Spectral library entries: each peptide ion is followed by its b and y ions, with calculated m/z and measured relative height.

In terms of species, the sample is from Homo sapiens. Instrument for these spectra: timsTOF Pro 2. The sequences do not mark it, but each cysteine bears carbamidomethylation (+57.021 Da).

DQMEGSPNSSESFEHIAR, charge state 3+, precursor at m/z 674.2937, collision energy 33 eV
244.09|0.346 <b2>
246.16|0.406 <y2>
359.24|0.098 <y3>
375.13|0.256 <b3>
496.30|0.278 <y4>
504.18|0.325 <b4>
561.20|0.291 <b5>
581.78|0.380 <y10++>
625.34|0.321 <y5>
638.80|0.282 <y11++>
648.23|0.338 <b6>
687.33|1.000 <y12++>
730.84|0.820 <y13++>
759.35|0.342 <y14++>
772.41|0.329 <y6>
823.87|0.727 <y15++>
859.44|0.081 <y7>
889.39|0.577 <y16++>
988.48|0.154 <y8>
1075.52|0.295 <y9>
1162.55|0.325 <y10>
1276.59|0.209 <y11>
1373.64|0.141 <y12>

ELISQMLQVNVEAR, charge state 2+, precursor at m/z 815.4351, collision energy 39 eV
588.31|0.500 <y5>
815.43|0.456 <b7>
815.44|1.000 <y7>
943.49|0.243 <b8>
1455.75|0.267 <b13>

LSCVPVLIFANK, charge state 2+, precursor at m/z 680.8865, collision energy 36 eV
361.15|0.737 <b3>
460.22|0.449 <b4>
479.26|0.602 <y4>
592.35|0.983 <y5>
656.34|0.381 <b6>
804.50|0.585 <y7>
882.51|0.093 <b8>
901.55|1.000 <y8>
1000.62|0.407 <y9>
1100.62|0.203 <b10>
1160.65|0.161 <y10>
1247.68|0.373 <y11>

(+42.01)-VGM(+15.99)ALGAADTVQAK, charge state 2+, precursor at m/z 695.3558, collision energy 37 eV
346.21|1.000 <y3>
661.35|0.567 <y6>
732.39|0.685 <y7>
860.45|0.441 <y9>
1044.50|0.360 <b11>
1044.57|0.478 <y11>
1191.60|0.685 <y12>

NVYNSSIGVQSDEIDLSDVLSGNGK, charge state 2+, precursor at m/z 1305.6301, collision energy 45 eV
462.23|0.740 <y5>
665.29|0.635 <b6>
674.38|0.458 <y7>
778.37|0.646 <b7>
789.41|0.573 <y8>
876.44|0.385 <y9>
934.46|0.417 <b9>
1104.55|1.000 <y11>
1149.55|0.604 <b11>
1346.68|0.240 <y13>
1506.71|0.188 <b14>

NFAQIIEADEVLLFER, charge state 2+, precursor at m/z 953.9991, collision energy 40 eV
304.16|0.603 <y2>
333.16|0.904 <b3>
451.23|0.578 <y3>
461.21|0.952 <b4>
564.31|0.807 <y4>
574.30|1.000 <b5>
677.40|0.518 <y5>
687.38|0.578 <b6>
776.47|0.650 <y6>
816.43|0.988 <b7>
887.46|0.795 <b8>
905.51|0.506 <y7>
1020.54|0.603 <y8>
1091.57|0.711 <y9>
1220.62|0.410 <y10>
1230.60|0.494 <b11>
1333.70|0.108 <y11>
1343.68|0.542 <b12>
1446.78|0.241 <y12>
1456.77|0.301 <b13>
1574.84|0.614 <y13>

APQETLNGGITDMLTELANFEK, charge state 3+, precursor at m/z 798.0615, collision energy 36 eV
423.22|0.820 <y3>
426.20|0.573 <b4>
527.25|0.663 <b5>
532.78|1.000 <y9++>
608.30|0.596 <y5>
754.37|0.888 <b7>
850.43|0.112 <y7>
868.42|0.292 <b9>
951.48|0.393 <y8>
981.50|0.472 <b10>
983.99|0.854 <y18++>
1195.60|0.596 <y10>
1197.57|0.652 <b12>